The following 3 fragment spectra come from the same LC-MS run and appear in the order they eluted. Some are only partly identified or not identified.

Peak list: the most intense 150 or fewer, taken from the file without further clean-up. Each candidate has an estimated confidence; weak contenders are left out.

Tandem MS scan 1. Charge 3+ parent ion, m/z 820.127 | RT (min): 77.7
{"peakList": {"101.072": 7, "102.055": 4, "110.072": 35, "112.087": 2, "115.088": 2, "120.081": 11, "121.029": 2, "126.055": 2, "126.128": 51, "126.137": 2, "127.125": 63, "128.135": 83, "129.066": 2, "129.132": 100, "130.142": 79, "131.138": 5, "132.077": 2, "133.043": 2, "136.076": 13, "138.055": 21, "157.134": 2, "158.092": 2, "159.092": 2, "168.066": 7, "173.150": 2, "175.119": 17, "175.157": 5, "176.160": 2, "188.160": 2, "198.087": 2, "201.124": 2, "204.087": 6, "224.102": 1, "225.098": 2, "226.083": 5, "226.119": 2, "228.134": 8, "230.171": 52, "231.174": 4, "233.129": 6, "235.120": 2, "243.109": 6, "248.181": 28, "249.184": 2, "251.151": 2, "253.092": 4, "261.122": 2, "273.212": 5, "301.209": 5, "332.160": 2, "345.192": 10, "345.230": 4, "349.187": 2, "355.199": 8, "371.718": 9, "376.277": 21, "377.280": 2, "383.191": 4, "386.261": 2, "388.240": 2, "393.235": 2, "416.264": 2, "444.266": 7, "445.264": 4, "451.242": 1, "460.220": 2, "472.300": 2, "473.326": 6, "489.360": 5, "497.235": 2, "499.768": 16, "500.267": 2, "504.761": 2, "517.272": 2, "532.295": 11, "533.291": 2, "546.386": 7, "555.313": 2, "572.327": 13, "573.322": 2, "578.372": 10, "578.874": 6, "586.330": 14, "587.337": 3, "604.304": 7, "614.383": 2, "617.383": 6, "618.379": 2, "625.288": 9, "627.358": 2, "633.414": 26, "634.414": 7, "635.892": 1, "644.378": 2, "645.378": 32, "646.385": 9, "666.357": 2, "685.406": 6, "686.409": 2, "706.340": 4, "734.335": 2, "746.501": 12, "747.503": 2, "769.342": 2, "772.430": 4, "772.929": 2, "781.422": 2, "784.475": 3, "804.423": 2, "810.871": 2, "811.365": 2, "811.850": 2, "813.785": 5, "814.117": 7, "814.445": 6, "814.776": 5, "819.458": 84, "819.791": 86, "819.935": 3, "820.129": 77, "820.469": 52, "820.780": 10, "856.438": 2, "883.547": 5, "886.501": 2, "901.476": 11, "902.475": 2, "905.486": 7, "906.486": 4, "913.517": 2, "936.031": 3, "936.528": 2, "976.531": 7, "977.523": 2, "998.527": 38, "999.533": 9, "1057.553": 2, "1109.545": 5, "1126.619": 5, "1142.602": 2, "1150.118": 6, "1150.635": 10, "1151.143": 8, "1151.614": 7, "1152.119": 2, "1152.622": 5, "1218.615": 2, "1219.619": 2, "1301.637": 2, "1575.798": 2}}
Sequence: (tmt)-ASGSLPYAQNLQDHLSGLK(tmt) with an M+1 precursor (95%)
Chemical formula: C103[13C]8H179N27[15N]2O33
Cleavages seen: 14 of 18
From protein: Vitellogenin domain-containing protein (APOB, A0ABI7X5H2)
Position in protein: 1236-1254
Protein's organism: Felis catus
Measured neutral mass: 2457.359 Da (M+1 peak)
Peak identities:
m/z 101.072: imm. Q
m/z 110.072: imm. H
m/z 126.128: reporter
m/z 127.125: reporter
m/z 128.135: reporter
m/z 129.132: reporter
m/z 130.142: reporter
m/z 131.138: reporter
m/z 136.076: imm. Y
m/z 230.171: whole tag
m/z 231.174: whole tag isotope
m/z 273.212: a1+
m/z 301.209: b1+
m/z 332.160: int PYA
m/z 355.199: int GSLP
m/z 376.277: y1+
m/z 377.280: y1+ isotope
m/z 388.240: b2+
m/z 445.264: b3+
m/z 460.220: int PYAQ
m/z 489.360: y2+
m/z 532.295: b4+
m/z 546.386: y3+
m/z 555.313: y8-NH3++
m/z 617.383: a5+
m/z 627.358: b5-H2O+
m/z 633.414: y4+
m/z 634.414: y4+ isotope
m/z 645.378: b5+
m/z 646.385: b5+ isotope
m/z 746.501: y5+
m/z 747.503: y5+ isotope
m/z 813.785: p-H2O+++
m/z 814.117: p-H2O+++ isotope
m/z 814.445: p-H2O+++ 2nd isotope
m/z 814.776: p-H2O+++ 3rd isotope
m/z 819.791: p+++
m/z 820.129: p+++ isotope
m/z 820.469: p+++ 2nd isotope
m/z 856.438: b14++
m/z 883.547: y6+
m/z 905.486: b7+
m/z 906.486: b7+ isotope
m/z 976.531: b8+
m/z 998.527: y16-NH3++
m/z 1218.615: b10+
m/z 1219.619: b10+ isotope

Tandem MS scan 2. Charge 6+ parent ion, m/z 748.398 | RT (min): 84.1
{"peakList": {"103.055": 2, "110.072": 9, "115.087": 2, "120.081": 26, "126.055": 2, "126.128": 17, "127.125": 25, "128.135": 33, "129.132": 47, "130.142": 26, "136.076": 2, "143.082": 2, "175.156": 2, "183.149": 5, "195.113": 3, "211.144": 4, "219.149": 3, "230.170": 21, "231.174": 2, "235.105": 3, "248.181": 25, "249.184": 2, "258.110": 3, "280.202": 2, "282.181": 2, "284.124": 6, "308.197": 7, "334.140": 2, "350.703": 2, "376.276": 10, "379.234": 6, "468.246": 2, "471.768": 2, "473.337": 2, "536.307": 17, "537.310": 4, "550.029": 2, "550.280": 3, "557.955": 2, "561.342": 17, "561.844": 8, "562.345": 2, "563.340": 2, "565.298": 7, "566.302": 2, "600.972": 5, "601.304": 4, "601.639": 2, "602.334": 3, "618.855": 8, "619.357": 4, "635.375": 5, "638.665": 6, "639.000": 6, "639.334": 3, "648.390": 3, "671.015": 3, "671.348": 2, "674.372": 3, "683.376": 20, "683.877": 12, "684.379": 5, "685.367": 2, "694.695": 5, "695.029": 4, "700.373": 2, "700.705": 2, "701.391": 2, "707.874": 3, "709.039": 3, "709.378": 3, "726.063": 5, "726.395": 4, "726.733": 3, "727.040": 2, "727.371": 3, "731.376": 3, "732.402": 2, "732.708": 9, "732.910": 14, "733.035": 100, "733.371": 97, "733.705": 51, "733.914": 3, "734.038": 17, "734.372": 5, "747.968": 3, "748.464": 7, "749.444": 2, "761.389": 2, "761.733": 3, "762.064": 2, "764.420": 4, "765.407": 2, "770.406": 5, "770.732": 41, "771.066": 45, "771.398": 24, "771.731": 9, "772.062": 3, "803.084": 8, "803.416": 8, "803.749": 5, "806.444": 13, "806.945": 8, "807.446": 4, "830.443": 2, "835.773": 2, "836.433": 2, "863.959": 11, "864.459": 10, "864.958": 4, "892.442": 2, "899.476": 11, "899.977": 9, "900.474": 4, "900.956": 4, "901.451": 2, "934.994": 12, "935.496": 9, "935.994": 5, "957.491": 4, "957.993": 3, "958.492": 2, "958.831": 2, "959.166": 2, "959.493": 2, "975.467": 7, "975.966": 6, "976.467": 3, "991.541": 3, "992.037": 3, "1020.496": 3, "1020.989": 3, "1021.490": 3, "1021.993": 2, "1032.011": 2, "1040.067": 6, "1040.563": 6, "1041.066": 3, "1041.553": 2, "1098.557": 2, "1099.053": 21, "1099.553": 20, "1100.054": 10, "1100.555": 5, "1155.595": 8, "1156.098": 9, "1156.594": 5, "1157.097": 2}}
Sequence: (tmt)-SFVHLEPMPHELPC(cam)GQTQTVQAHYILNGHALEMLK(tmt) with an M+1 precursor (25%); alternatively (tmt)-SFVHLEPMPHELPC(cam)GQTQTVQAHYILN(deam)GHALEMLK(tmt) (10%)
The extra dalton could be deamidation or an isotope peak.
Measured neutral mass: 4484.344 Da (M+1 peak)
Peak identities under the best match:
m/z 110.072: imm. H
m/z 120.081: imm. F
m/z 126.128: reporter
m/z 127.125: reporter
m/z 128.135: reporter
m/z 129.132: reporter
m/z 130.142: reporter
m/z 136.076: imm. Y
m/z 230.170: whole tag
m/z 231.174: whole tag isotope
m/z 350.703: b4++
m/z 376.276: y1+
m/z 471.768: b6++
m/z 563.340: b3+
m/z 671.015: y33^6

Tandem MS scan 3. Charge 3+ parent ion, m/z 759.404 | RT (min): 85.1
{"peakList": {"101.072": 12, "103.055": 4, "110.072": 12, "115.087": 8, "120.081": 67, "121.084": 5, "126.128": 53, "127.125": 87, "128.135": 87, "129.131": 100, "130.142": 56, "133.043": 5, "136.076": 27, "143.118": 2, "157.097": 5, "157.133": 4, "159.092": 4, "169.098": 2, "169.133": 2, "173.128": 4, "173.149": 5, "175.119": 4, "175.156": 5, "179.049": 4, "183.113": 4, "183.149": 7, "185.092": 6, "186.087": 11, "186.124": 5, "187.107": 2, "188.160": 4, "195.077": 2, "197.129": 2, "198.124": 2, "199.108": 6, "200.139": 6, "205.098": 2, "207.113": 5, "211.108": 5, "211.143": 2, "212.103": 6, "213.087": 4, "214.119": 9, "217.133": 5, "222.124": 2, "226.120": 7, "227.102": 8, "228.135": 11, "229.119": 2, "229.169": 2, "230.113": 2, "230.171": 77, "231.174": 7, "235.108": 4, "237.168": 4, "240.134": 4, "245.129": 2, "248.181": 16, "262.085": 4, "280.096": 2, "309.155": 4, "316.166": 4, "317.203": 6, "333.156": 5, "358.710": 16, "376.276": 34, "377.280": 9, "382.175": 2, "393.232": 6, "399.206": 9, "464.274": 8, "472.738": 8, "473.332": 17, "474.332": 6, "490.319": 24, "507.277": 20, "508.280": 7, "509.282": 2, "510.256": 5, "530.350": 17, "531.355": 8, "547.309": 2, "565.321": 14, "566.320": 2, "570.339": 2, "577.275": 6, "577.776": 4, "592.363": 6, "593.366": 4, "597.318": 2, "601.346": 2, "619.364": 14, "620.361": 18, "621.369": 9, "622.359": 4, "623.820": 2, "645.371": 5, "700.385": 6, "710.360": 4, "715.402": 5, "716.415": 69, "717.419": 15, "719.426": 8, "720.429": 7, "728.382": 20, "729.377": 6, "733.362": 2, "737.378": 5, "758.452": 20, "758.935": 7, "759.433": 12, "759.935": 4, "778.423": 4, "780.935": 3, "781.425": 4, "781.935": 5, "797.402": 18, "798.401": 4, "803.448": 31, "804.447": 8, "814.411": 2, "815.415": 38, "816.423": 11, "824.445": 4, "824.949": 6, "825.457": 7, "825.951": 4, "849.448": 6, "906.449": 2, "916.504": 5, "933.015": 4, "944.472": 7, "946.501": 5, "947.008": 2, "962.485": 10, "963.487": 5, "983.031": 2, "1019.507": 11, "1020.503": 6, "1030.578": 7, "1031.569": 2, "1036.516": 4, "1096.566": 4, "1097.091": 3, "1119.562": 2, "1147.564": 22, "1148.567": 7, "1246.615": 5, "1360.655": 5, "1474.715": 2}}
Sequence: (tmt)-SFTYSFGQVNLSPENK(tmt) (75%)
Measured neutral mass: 2275.190 Da
Peak identities:
m/z 101.072: imm. Q
m/z 120.081: imm. F
m/z 121.084: imm. F isotope
m/z 126.128: reporter
m/z 127.125: reporter
m/z 128.135: reporter
m/z 129.131: reporter
m/z 130.142: reporter
m/z 136.076: imm. Y
m/z 157.097: int SP-CO
m/z 185.092: int SP
m/z 186.087: int GQ
m/z 186.124: int VN-CO
m/z 199.108: int PE-CO
m/z 200.139: int QV-CO
m/z 205.098: int FG
m/z 207.113: int SF-CO
m/z 214.119: int VN
m/z 227.102: int PE
m/z 228.135: int QV
m/z 230.171: whole tag
m/z 231.174: whole tag isotope
m/z 235.108: int SF
m/z 317.203: b1+
m/z 333.156: int FGQ
m/z 358.710: y4++
m/z 376.276: y1+
m/z 377.280: y1+ isotope
m/z 464.274: b2+
m/z 490.319: y2+
m/z 507.277: y7-NH3++
m/z 547.309: b3-H2O+
m/z 565.321: b3+
m/z 566.320: b3+ isotope
m/z 601.346: y3-H2O+
m/z 619.364: y3+
m/z 700.385: a4+
m/z 716.415: y4+
m/z 717.419: y4+ isotope
m/z 728.382: b4+
m/z 797.402: b5-H2O+
m/z 798.401: b5-H2O+ isotope
m/z 803.448: y5+
m/z 804.447: y5+ isotope
m/z 815.415: b5+
m/z 816.423: b5+ isotope
m/z 944.472: b6-H2O+
m/z 962.485: b6+
m/z 963.487: b6+ isotope
m/z 1019.507: b7+
m/z 1020.503: b7+ isotope
m/z 1030.578: y7+
m/z 1119.562: a8+
m/z 1147.564: b8+
m/z 1148.567: b8+ isotope

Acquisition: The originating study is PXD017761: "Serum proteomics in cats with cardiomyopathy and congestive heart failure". This sample is of Felis catus origin. Conditions of this sample: material: serum. The proteins were cleaved with trypsin. Instrument used: Q Exactive.